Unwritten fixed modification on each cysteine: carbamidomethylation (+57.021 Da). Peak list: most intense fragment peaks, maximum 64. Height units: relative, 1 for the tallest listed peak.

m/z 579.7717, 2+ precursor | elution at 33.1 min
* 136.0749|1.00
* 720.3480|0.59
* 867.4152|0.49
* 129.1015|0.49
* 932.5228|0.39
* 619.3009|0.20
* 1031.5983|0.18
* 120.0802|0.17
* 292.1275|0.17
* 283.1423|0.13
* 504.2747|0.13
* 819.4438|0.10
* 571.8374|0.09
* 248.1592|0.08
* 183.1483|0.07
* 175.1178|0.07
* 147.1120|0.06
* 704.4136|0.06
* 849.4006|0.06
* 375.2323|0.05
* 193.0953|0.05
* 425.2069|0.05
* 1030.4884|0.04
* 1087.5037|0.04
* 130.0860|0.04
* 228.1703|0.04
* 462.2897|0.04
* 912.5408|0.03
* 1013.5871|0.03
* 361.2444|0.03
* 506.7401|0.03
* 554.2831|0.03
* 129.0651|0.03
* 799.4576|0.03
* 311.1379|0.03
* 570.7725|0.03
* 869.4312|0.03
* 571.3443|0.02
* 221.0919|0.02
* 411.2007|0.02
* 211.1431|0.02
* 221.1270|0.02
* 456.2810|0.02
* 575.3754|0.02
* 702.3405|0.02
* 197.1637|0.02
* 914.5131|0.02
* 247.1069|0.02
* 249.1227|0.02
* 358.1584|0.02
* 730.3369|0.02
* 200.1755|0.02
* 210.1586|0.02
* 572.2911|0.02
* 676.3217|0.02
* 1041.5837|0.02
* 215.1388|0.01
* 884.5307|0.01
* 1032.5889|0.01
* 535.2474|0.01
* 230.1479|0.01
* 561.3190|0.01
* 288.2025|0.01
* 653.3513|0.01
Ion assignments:
mz,ion
175.1178,y1 +R
288.2025,y2 +L
375.2323,y3 +S
504.2747,y4 +E
619.3009,y5 +D
720.3480,y6 +T
867.4152,y7 +F
1087.5037,y9 +GY
129.0651,b2 +AG
292.1275,b3 +Y
702.3405,y6-H2O
849.4006,y7-H2O
425.2069,y7-H2O++
506.7401,y8-H2O++
535.2474,y9-H2O++
193.0953,internal-GY-CO
221.0919,internal-GY
221.1270,internal-FT-CO
249.1227,internal-FT
283.1423,internal-YF-CO
311.1379,internal-YF
120.0802,immonium F
136.0749,immonium Y
Peptide candidates:
1) AGYFTDESLR | 90%
PTMs: none | Chemical formula: C51H75N13O18 | Cleavages seen: 9 of 9 | From protein: GYF domain-containing protein gyf-1 (gyf-1, Q09237) | Species: Caenorhabditis elegans | Neutral mass: 1157.529 Da | Order taken from the database: none

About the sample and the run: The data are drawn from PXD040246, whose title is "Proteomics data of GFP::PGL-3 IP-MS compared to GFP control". The sample was obtained from Caenorhabditis elegans. Experimental condition: material: embryos; treatment: heat stress (26 °C); extract: GFP-Trap immunoprecipitation. The proteins were cleaved with trypsin. Instrument used: Orbitrap Exploris 480. Fragmentation used: HCD.